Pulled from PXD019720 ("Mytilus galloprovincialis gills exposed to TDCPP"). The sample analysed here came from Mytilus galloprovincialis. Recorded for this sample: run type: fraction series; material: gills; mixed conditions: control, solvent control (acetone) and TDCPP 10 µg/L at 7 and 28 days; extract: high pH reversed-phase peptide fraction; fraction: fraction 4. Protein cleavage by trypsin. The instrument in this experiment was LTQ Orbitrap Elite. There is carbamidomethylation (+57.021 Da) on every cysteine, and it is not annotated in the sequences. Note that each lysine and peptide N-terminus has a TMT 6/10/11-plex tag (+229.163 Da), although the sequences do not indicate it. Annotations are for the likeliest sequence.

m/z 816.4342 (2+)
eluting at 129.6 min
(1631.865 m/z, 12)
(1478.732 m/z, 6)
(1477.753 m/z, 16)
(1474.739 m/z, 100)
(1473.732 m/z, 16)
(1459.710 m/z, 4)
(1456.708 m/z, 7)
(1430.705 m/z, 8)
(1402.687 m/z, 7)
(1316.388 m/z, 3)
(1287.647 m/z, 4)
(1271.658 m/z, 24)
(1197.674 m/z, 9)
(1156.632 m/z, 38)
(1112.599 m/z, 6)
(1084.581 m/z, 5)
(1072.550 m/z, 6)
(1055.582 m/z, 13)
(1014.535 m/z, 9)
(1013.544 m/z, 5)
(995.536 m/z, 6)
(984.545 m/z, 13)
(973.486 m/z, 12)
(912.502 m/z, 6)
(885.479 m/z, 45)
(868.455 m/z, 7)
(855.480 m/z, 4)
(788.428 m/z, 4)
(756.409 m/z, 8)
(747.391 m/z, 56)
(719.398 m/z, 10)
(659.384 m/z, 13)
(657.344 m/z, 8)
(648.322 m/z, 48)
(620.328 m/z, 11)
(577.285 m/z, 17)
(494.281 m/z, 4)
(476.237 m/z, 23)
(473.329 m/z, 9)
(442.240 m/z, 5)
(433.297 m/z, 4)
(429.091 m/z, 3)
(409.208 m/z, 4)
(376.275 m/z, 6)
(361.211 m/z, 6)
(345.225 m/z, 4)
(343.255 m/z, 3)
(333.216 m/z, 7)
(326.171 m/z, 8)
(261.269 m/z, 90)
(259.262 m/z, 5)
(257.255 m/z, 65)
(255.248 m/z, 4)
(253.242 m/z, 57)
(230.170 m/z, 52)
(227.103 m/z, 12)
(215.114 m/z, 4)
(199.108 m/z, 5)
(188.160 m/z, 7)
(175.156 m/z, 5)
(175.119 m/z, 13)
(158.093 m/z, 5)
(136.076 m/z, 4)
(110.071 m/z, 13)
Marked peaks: {"y1": 175.119, "y3": 345.225, "y6": 659.384, "y7": 788.428, "y8": 885.479, "y9": 984.545, "y10": 1055.582, "y11": 1156.632, "y12": 1271.658, "b1": 361.211, "b2": 476.237, "b3": 577.285, "b4": 648.322, "b5": 747.391, "b7": 973.486, "b8": 1072.550, "b10": 1287.647, "y1-NH3": 158.093, "y2-NH3": 215.114, "y4-NH3": 442.240, "y8-NH3": 868.455, "a1": 333.216, "a4": 620.328, "a5": 719.398, "precursor": 1631.865, "VPE internal": 326.171, "intact tag": 230.170}
Candidate peptides: {"MDTAVPEVTNLGR": 0.99}
Mods: only the fixed ones
Formula: C66[13C]4H119N18[15N]O23S
Calculated monoisotopic mass: 1630.8551 Da
Mass error: -0.8 ppm
Matched intensity: 46%
Cleavages seen: 10 of 12
Organism: Mytilus galloprovincialis
Measured neutral mass: 1630.854 Da